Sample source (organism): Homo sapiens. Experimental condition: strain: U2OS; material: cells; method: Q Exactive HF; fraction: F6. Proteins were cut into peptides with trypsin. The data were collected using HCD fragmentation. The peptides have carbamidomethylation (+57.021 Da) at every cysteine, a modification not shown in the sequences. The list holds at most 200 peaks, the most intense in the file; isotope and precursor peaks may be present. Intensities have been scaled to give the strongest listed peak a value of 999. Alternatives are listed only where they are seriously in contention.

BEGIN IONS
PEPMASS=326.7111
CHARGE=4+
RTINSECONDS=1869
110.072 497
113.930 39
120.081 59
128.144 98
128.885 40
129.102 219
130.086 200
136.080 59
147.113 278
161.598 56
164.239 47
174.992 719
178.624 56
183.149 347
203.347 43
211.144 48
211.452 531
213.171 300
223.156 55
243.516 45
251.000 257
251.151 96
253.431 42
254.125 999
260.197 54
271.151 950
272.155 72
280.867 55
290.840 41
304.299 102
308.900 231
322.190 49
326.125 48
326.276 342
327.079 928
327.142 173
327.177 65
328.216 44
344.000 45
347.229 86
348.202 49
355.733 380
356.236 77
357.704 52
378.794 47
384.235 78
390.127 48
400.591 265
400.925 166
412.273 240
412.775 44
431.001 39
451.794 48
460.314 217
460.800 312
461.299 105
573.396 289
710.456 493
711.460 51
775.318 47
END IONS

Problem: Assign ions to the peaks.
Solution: 147.113 = y1+ +K, 260.197 = y2+ +I, 347.229 = y3+ +S, 460.314 = y4+ +I, 573.396 = y5+ +I, 710.456 = y6+ +H, 355.733 = y6++, 412.273 = y7++ +L, 460.800 = y8++ +P, 271.151 = b2+ +NR, 136.080 = b2++, 384.235 = b3+ +I, 129.102 = y1-H2O+, 130.086 = y1-NH3+, 451.794 = y8-H2O++, 254.125 = b2-NH3+, 357.704 = b6-NH3++, 183.149 = IP-CO internal, 211.144 = IP internal, 223.156 = LH-CO internal, 251.151 = LH internal, 348.202 = PLH internal, 110.072 = imm H, 272.155 = b2+ isotope, 356.236 = y6++ isotope, 412.775 = y7++ isotope, 461.299 = y8++ isotope, 711.460 = y6+ isotope

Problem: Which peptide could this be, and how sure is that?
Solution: NRIPLHIISIK
Est. probability: 0.99

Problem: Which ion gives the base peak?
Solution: The ion b2-NH3+ accounts for m/z 254.125: the first 2 residues (NR), charge 1+ after loss of ammonia.